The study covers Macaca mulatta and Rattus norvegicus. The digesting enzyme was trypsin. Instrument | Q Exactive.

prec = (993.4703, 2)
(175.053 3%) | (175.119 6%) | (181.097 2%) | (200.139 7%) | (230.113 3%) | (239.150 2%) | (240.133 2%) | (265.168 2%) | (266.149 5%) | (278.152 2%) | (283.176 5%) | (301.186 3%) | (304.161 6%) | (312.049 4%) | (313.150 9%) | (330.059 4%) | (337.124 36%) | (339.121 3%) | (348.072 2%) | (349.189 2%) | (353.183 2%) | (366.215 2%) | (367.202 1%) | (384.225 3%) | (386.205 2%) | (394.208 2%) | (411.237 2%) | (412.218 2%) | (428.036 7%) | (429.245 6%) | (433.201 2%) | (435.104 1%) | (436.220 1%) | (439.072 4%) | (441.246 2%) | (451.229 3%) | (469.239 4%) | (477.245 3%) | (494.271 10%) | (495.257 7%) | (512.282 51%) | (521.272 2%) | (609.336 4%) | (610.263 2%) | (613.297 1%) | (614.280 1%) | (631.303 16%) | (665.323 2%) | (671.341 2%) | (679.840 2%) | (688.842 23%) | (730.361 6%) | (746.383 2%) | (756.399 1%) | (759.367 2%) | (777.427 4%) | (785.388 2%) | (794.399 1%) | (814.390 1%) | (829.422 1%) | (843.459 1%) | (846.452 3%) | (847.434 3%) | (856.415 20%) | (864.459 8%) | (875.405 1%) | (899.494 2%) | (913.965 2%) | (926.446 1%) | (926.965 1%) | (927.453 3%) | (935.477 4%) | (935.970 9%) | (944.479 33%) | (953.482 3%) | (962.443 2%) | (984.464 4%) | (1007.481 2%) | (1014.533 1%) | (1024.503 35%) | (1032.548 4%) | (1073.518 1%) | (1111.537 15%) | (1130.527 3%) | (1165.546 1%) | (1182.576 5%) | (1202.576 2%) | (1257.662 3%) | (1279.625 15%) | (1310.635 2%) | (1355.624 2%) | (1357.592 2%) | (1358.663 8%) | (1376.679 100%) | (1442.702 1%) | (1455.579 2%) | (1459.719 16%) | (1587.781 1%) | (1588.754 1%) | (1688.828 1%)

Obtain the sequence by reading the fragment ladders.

The neutral mass of the precursor (m/z 993.4703, 2+) is 1984.926 Da.

y ions: C-terminus first, starting mass water plus a proton (19.018):
y1 175.119: +156.101 = R
y2 304.161: +129.042 = E
y3 433.201: +129.040 = E
y5 631.303: +198.102 = a gap, perhaps P + T
y6 759.367: +128.064 = Q
y7 856.415: +97.048 = P
y8 927.453: +71.038 = A
y9 1024.503: +97.050 = P
y10 1111.537: +87.034 = S
y11 1182.576: +71.039 = A
y12 1279.625: +97.049 = P
y13 1376.679: +97.054 = P
What is left from the last y ion to MH+: 609.25 = a stretch of undetermined residues

Reading from the N-terminal end, the b series starts at a proton (1.007):
b2 200.139: +199.132 = a gap, perhaps A + K
b3 301.186: +101.047 = T
b4 429.245: +128.059 = Q
b5 610.263: +181.018 = T(+79.97)
b ion 875.405: +265.142 = a gap, perhaps H + K
b ion 1130.527: +255.122 = a stretch of undetermined residues
b ion 1355.624: +225.097 = a gap, perhaps P + Q

What the steps support is [gap 199.132]TQT(ph)PPASPAPQ[gap 198.102]EER; they leave the rest open.

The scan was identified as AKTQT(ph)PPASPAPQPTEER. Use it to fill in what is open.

199.132: AK, 199.132 by calculation
198.102: PT, 198.100 by calculation
Total: 1984.926 Da calculated, 1984.926 Da from the precursor.

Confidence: 99%
Peak assignments:
175.119  y1
200.139  b2
230.113  int TQ
266.149  int PPA
283.176  b3-H2O
301.186  b3
304.161  y2
353.183  int PPAS
394.208  int PAPQ
411.237  b4-H2O
412.218  b4-NH3
429.245  b4
433.201  y3
512.282  b5-H3PO4
521.272  int PPASPA
609.336  b6-H3PO4
610.263  b5
613.297  y5-H2O
614.280  y5-NH3
631.303  y5
679.840  y13-H2O++
688.842  y13++
730.361  y14-H3PO4++
759.367  y6
777.427  b8-H3PO4
856.415  y7
864.459  b9-H3PO4
875.405  b8
927.453  y8
944.479  parent-H3PO4++
984.464  parent-H2O++
1007.481  y9-NH3
1024.503  y9
1032.548  b11-H3PO4
1111.537  y10
1130.527  b11
1165.546  y11-NH3
1182.576  y11
1257.662  b13-H3PO4
1279.625  y12
1355.624  b13
1358.663  y13-H2O
1376.679  y13
1459.719  y14-H3PO4
1587.781  y15-H3PO4
1688.828  y16-H3PO4